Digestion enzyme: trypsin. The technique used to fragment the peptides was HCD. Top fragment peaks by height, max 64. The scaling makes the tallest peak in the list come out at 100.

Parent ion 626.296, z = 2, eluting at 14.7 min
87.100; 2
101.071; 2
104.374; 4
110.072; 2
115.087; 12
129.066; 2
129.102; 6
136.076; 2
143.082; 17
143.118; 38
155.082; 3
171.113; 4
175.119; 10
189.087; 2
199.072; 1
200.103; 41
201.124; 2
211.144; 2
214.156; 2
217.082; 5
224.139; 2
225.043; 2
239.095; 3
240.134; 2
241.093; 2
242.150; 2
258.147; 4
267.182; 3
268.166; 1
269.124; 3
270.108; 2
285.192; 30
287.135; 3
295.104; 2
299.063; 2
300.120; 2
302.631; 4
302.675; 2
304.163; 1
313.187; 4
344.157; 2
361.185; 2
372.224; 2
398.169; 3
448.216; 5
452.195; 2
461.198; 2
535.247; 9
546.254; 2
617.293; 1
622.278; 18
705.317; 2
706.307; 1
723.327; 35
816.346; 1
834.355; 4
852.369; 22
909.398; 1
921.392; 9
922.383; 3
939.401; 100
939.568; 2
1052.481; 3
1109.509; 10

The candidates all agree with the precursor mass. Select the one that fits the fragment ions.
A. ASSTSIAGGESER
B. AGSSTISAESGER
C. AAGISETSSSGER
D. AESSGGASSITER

Candidate C. Match counts for b and y ions: 3 for A, 5 for B, 14 for C and 2 for D.

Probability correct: 99%
Matched peaks: 101.071 = int(AG-CO) | 115.087 = a2 | 129.066 = int(AG) | 143.082 = b2 | 143.118 = int(GI-CO) | 171.113 = int(GI) | 175.119 = y1 | 189.087 = int(TS) | 199.072 = int(SE-H2O) | 200.103 = b3 | 201.124 = int(IS) | 217.082 = int(SE) | 240.134 = int(GIS-H2O) | 242.150 = int(AGI) | 258.147 = int(GIS) | 285.192 = a4 | 287.135 = y2-NH3 | 304.163 = y2 | 313.187 = b4 | 344.157 = y3-NH3 | 361.185 = y3 | 448.216 = y4 | 461.198 = y9-H2O(2+) | 535.247 = y5 | 546.254 = y11-H2O(2+) | 617.293 = p-H2O(2+) | 622.278 = y6 | 705.317 = y7-H2O | 723.327 = y7 | 834.355 = y8-H2O | 852.369 = y8 | 921.392 = y9-H2O | 922.383 = y9-NH3 | 939.401 = y9 | 1052.481 = y10 | 1109.509 = y11